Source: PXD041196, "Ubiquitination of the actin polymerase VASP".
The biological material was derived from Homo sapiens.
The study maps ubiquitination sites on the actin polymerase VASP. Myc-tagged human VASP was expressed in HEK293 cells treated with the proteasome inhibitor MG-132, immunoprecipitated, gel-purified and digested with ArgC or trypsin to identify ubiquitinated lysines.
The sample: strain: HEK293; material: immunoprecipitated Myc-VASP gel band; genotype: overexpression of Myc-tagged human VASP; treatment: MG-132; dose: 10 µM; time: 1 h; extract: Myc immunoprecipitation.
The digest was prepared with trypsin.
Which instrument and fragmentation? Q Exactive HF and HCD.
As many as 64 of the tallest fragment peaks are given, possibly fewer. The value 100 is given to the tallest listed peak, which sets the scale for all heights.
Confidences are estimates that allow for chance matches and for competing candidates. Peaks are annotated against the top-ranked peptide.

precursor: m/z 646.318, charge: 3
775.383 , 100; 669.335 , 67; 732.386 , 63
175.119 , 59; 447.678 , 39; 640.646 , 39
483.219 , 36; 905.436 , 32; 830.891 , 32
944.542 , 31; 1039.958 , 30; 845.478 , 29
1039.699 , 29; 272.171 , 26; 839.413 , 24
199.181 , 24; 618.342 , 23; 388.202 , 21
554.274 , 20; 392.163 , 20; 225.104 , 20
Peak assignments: 175.119 y1, 618.342 y5, 732.386 y6, 845.478 y7, 944.542 y8, 775.383 y13++, 839.413 y14++, 388.202 b3, 447.678 b7++, 830.891 y14-NH3++, 640.646 precursor-NH3+++
Best hit: KMQPDQQVVINC(+57.02)AIVR and a calcium ion in place of two protons (+37.947 Da), position not fixed by the fragments
Match confidence: 0.90
Organism: Homo sapiens
Neutral mass: 1935.932 Da